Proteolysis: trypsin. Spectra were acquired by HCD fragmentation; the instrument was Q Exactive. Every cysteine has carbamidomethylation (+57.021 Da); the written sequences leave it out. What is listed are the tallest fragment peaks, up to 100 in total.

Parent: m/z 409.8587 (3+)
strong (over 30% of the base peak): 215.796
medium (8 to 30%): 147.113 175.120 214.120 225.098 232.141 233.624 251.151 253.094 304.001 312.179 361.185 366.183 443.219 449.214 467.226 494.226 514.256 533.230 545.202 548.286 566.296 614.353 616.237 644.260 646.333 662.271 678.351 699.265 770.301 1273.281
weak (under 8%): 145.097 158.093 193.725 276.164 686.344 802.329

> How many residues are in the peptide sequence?
11 amino acid residues.

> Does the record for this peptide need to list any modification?
No, there is none to report.

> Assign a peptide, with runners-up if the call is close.
HIDTVEGDEGR (confident, 99%)

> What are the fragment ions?
175.120 (y1), 232.141 (y2), 361.185 (y3), 533.230 (y5), 662.271 (y6), 251.151 (b2), 366.183 (b3), 467.226 (b4), 566.296 (b5), 158.093 (y1-NH3), 644.260 (y6-H2O), 449.214 (b4-H2O), 548.286 (b5-H2O)
Looks chimeric with: DHYEATAMHR (3+, m/z 410.85): 253.094 (b2), 312.179 (y2), 443.219 (y3), 514.256 (y4), 545.202 (b4), 616.237 (b5), 686.344 (y6)